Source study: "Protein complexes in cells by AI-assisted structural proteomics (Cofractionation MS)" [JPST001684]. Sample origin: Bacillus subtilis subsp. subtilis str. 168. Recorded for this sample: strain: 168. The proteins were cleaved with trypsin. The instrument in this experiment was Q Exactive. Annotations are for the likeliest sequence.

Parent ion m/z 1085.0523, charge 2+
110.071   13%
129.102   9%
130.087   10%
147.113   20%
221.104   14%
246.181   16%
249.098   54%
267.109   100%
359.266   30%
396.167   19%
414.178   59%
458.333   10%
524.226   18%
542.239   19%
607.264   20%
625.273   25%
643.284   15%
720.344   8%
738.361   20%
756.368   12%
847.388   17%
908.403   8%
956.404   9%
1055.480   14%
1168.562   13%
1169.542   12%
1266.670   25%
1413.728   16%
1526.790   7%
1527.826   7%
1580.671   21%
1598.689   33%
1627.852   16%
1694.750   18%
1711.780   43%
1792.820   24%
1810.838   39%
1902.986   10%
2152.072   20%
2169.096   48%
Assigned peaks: 147.113 [y1 +K]; 246.181 [y2 +V]; 359.266 [y3 +L]; 458.333 [y4 +V]; 1266.670 [y11]; 1413.728 [y12 +F]; 1902.986 [y16]; 267.109 [b2 +EH]; 414.178 [b3 +F]; 542.239 [b4 +Q]; 643.284 [b5 +T]; 756.368 [b6 +I]; 1598.689 [b13]; 1711.780 [b14 +L]; 1810.838 [b15 +V]; 129.102 [y1-H2O]; 130.087 [y1-NH3]; 249.098 [b2-H2O]; 396.167 [b3-H2O]; 524.226 [b4-H2O]; 625.273 [b5-H2O]; 738.361 [b6-H2O]; 1580.671 [b13-H2O]; 1694.750 [b14-NH3]; 847.388 [b14-H2O²⁺]; 1792.820 [b15-H2O]; 2169.096 [p]; 110.071 [imm(H)]
Peptide matches:
#1 EHFQTIFGENHEELVLVK [0.99]
PTMs: none | Molecular formula: C99H149N25O30 | Theoretical neutral mass: 2168.0902 Da | Precursor error: -0.1 ppm | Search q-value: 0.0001 | Order taken from the database: E1-H2, G8-E13